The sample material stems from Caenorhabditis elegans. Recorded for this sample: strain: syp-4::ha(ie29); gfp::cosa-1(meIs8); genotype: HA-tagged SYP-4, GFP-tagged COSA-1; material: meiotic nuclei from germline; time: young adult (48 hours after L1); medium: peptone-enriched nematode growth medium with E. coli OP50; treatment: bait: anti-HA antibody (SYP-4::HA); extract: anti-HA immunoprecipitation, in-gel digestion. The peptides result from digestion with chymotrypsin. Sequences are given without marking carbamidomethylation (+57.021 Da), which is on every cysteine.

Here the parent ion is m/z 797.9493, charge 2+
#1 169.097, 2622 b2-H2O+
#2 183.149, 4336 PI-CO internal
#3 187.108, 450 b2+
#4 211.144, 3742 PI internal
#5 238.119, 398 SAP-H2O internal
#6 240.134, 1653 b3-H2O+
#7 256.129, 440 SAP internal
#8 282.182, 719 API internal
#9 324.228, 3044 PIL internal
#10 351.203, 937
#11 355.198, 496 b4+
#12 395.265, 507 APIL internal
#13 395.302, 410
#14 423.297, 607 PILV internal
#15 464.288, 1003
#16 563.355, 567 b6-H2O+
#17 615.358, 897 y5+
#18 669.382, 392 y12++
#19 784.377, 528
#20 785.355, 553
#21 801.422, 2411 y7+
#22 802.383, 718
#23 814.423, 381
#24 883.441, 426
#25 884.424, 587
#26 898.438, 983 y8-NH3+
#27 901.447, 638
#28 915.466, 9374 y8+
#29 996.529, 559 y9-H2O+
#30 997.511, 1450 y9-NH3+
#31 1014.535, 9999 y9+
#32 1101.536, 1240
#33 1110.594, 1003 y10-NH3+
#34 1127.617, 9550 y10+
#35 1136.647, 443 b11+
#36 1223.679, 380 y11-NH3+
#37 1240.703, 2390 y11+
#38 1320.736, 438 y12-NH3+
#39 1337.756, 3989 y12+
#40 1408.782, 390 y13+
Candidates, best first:
  VSAPILVNGERVNNL (prob. 0.99)
Modifications: none | Elemental formula: C69H119N21O22 | Intensity explained: 90% | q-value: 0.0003 | Protein match: Histidine kinase/HSP90-like ATPase domain-containing protein (hsp-75, Q2L6Y6) | Residues: 237-251 | Neutral mass: 1593.884 Da